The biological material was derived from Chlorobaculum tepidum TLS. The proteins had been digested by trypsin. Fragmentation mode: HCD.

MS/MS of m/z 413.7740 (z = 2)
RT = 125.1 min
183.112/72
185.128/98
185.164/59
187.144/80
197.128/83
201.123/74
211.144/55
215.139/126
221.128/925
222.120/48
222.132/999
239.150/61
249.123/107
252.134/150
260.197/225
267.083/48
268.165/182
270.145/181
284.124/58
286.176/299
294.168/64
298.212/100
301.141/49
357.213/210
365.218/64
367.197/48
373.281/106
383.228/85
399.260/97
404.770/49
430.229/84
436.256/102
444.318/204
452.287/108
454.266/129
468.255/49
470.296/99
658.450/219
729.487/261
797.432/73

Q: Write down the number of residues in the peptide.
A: 8 amino acid residues.

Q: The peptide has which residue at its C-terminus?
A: Lysine, i.e. K.

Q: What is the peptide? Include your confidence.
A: PATIALLK - 0.99

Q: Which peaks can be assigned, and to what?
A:
286.176  internal ATI
729.487  y(7)
260.197  y(2)
658.450  y(6)
357.213  internal ATIA
444.318  y(4)
268.165  internal ATI-18
270.145  b(3)
252.134  b(3)-18
454.266  b(5)
373.281  y(3)
436.256  b(5)-18
298.212  internal IAL
399.260  internal TIAL
383.228  b(4)
365.218  b(4)-18
404.770  precursor-18^2

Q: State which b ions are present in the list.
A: b3, b4 and b5.